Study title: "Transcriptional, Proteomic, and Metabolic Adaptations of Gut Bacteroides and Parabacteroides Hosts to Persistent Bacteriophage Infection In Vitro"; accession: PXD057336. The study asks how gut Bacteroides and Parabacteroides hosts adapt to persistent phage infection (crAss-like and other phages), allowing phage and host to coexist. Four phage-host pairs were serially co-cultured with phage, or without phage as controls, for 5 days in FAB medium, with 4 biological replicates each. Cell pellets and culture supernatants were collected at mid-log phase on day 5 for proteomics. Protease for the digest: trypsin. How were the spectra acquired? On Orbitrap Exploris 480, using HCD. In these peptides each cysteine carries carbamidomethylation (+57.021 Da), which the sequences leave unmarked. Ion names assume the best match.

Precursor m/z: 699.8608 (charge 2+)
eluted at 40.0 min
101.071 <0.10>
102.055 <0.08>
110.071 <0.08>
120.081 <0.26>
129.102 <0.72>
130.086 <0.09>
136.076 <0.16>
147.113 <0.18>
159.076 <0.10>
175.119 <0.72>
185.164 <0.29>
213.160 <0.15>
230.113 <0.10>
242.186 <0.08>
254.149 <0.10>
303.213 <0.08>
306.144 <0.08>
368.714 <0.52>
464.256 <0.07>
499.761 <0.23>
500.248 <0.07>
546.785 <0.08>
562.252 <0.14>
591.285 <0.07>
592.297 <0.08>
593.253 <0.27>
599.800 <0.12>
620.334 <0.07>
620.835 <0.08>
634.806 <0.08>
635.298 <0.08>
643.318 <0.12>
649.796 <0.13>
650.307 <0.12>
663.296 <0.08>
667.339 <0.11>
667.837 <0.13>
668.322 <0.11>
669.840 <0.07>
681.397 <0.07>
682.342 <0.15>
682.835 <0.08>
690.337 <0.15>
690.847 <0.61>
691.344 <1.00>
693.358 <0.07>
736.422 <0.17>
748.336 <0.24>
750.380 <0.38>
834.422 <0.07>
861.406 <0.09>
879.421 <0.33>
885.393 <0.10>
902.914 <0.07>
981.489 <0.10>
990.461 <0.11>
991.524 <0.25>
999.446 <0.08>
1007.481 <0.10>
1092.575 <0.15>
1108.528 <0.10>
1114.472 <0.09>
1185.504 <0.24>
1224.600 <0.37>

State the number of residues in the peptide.
Peptide length = 11 residues.

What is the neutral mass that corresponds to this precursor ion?
1397.707 Da; that is (m/z − 1.00728) times 2.

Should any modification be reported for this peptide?
The answer is no.

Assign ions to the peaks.
175.119 -> y_1 +R | 303.213 -> y_2 +K | 736.422 -> y_5 +NYR | 368.714 -> y_5^2+ | 499.761 -> y_7^2+ +FD | 599.800 -> y_9^2+ +AE | 643.318 -> y_10^2+ +S | 663.296 -> b_6 | 1224.600 -> b_10 | 834.422 -> y_6-17 | 981.489 -> y_7-17 | 591.285 -> y_9-17^2+ | 634.806 -> y_10-17^2+ | 254.149 -> b_3-18 | 635.298 -> a_6 | 690.847 -> prec-18^2+ | 691.344 -> prec-17^2+ | 159.076 -> int SA | 102.055 -> imm. E | 120.081 -> imm. F | 136.076 -> imm. Y

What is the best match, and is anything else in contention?
  LSAEFDNYRKR (0.99)
Probable second peptide in the scan: IKQTYGNGETQEGTQSMVK (3+, m/z 700.34): 147.113 -> y_1 | 242.186 -> b_2 | 464.256 -> y_4 | 693.358 -> y_6 | 750.380 -> y_7 | 879.421 -> y_8 | 1007.481 -> y_9 | 1108.528 -> y_10